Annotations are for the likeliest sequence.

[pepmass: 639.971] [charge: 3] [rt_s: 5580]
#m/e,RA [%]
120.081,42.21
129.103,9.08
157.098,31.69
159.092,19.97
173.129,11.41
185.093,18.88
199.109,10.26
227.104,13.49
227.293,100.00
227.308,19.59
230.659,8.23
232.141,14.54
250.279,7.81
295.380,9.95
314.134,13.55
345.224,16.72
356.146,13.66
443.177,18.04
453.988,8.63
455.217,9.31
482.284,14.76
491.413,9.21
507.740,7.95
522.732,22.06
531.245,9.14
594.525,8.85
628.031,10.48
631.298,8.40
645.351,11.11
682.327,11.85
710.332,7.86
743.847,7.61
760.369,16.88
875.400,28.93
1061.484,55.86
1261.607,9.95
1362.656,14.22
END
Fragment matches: 157.098 = a2, 159.092 = imm. W, 185.093 = b2, 199.109 = PE-CO internal, 227.104 = PE internal, 232.141 = y2, 314.134 = b3, 345.224 = y3, 356.146 = PEE internal, 443.177 = b4, 482.284 = y4, 522.732 = y8-NH3++, 531.245 = y8++, 631.298 = y10++, 645.351 = y5, 760.369 = y6, 875.400 = y7, 1061.484 = y8, 1261.607 = y10, 1362.656 = y11
Suggested sequence: SPEELTSIWDDYHLGR
Confidence: 0.99
Matched intensity: 56%; Backbone bonds with an ion: 12 of 15; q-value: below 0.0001; Neutral mass: 1916.891 Da; Order not fixed by the main ion series: S1-P2, S7-I8, G15-R16

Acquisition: Sample source (organism): Arabidopsis thaliana. Proteins were proteolysed with trypsin. Precursors were fragmented using HCD; instrument: Orbitrap Exploris 480.